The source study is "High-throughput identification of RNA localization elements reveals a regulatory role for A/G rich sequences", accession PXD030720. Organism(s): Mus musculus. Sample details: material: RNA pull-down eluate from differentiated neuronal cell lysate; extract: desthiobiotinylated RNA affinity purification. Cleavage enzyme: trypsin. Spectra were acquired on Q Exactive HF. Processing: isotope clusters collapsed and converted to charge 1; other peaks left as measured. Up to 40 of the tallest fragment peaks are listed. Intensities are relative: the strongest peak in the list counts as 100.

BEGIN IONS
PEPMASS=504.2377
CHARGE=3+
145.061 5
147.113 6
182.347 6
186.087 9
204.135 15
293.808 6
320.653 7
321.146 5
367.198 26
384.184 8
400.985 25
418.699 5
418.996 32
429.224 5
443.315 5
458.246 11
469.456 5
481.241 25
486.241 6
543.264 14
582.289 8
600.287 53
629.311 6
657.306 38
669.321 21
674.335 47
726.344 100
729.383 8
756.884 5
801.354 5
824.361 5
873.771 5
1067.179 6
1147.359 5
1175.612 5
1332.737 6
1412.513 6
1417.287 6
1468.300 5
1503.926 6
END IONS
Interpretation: GNR[Methyl]GSGGGQGSTNYGK, probability 75%
Observed mass: 1509.691 Da
Peaks accounted for:
145.061	internal GS
147.113	y1
186.087	internal GQ
204.135	y2
367.198	y3
384.184	b9-H2O^2
418.699	y8-H2O^2
429.224	internal NR[Methyl]GS
458.246	a5
481.241	y4
486.241	b5
543.264	b6
582.289	y5
600.287	b7
629.311	a8
657.306	b8
669.321	y6
726.344	y7